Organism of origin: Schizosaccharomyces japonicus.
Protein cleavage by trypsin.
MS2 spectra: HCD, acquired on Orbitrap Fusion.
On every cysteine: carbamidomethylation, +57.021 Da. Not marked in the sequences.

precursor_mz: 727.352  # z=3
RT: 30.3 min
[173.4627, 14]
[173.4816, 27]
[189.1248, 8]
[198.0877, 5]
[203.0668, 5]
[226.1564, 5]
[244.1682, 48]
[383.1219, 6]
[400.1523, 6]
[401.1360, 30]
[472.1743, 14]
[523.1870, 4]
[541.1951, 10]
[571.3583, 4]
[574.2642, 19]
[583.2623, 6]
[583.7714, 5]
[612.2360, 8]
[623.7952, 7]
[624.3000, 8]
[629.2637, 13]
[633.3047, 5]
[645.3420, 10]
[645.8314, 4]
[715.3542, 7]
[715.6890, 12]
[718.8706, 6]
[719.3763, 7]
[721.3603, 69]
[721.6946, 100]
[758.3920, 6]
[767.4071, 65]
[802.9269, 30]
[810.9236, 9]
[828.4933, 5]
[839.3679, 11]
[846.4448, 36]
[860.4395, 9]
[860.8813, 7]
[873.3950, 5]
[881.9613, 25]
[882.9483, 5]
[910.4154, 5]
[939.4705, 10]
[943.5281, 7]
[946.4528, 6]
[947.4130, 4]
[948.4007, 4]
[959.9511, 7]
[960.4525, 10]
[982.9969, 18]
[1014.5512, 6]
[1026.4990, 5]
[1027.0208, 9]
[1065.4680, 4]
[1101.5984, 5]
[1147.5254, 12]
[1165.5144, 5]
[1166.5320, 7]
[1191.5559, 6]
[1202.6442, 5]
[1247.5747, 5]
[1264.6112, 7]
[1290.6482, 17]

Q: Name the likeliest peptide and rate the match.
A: QSSDASAPFSTSADKEEVVPK [0.99]

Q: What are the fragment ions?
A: y2 +PK (244.17); y5 +EVV (571.36); y7 +KE (828.49); y8 +D (943.53); y9 +A (1014.55); y10 +S (1101.60); y11 +T (1202.64); y12(2+) +S (645.34); y13(2+) +F (718.87); y14(2+) +P (767.41); y15(2+) +A (802.93); y16(2+) +S (846.44); y17(2+) +A (881.96); y18(2+) +D (939.47); y19(2+) +S (983.00); y20(2+) +S (1026.50); b12 (1166.53); y2-18 (226.16); y14-18(2+) (758.39); b2-18 (198.09); b4-18 (400.15); b4-17 (401.14); b5-17 (472.17); b7-18 (629.26); b9-18 (873.40); b17-18(2+) (860.88); b18-18(2+) (910.42); b19-18(2+) (959.95); b19-17(2+) (960.45); p-18(3+) (721.36); p-17(3+) (721.69); y13(2+) 13C (719.38)

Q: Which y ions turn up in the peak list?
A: y2, y5, y7, y8, y9, y10, y11, y12, y13, y14, y15, y16, y17, y18, y19 and y20.

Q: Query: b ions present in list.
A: b12.